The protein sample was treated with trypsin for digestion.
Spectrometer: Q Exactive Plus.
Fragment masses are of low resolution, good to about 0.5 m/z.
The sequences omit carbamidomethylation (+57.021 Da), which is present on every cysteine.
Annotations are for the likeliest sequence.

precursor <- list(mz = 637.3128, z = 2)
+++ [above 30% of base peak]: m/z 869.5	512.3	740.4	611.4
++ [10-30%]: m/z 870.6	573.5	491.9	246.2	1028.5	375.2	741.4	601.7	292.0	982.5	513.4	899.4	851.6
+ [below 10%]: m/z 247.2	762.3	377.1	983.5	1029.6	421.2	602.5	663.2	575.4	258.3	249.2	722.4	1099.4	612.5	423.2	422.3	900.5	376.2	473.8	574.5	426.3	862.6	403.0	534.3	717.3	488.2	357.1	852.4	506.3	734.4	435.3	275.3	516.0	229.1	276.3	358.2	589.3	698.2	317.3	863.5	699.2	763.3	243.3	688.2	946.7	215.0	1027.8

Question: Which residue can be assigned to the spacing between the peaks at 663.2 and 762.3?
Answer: Difference 99.1, in line with valine (V) (residue mass 99.1).

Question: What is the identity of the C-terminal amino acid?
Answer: The residue is arginine (R).

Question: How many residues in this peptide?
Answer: Residue count: 11.

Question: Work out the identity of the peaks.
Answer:
mz,ion
246.2,y2 +AR
375.2,y3 +E
512.3,y4 +H
611.4,y5 +V
740.4,y6 +E
869.5,y7 +E
435.3,y7++
982.5,y8 +I
491.9,y8++
573.5,y9++ +Y
601.7,y10++ +G
292.0,b3 +AGY
534.3,b5 +IE
663.2,b6 +E
762.3,b7 +V
899.4,b8 +H
1028.5,b9 +E
1099.4,b10 +A
229.1,y2-NH3
722.4,y6-H2O
506.3,a5
734.4,a7
376.2,y3 isotope
513.4,y4 isotope
612.5,y5 isotope
741.4,y6 isotope
763.3,b7 isotope
870.6,y7 isotope
900.5,b8 isotope
983.5,y8 isotope
1029.6,b9 isotope

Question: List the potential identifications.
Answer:
1. AGYIEEVHEAR | secure

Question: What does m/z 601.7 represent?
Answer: Ion: y10++. m/z: 601.7. Corresponds to the last 10 residues (GYIEEVHEAR), charge 2+.